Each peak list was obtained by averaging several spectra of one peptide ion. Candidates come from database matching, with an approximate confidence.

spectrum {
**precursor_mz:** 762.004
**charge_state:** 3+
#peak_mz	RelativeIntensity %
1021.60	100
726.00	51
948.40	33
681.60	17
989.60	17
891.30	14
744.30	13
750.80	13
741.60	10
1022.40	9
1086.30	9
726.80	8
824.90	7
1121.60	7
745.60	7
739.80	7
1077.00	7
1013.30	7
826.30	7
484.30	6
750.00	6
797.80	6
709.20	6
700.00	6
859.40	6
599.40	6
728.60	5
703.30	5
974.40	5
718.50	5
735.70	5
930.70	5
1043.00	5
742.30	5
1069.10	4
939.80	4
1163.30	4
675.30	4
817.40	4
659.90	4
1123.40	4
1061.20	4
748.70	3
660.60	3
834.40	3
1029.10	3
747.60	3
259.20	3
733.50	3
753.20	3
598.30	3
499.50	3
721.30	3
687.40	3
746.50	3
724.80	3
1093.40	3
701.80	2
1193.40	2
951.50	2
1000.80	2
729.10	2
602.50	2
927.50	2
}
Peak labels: 484.30 [y4], 599.40 [y5 +D], 859.40 [y7 +LF], 974.40 [y8 +D], 1121.60 [y9 +F], 726.00 [y12^2 +EEA], 948.40 [y16^2], 1021.60 [y17^2 +M[+15.9949]], 681.60 [y17^3], 1086.30 [y18^2 +E], 1163.30 [b10]
Call: LEM[+15.9949]DEEAEEAFDLFDVTHK 0.99
Formula: C99H146N22O38S | Protein's organism: Schizosaccharomyces pombe | Order not shown by the fragments: D4-A7, E8-A10, L13-F14, V16-K19

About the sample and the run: The sample comes from Schizosaccharomyces pombe. Dissociation method: CID. Fragment m/z values are accurate only to about 0.5.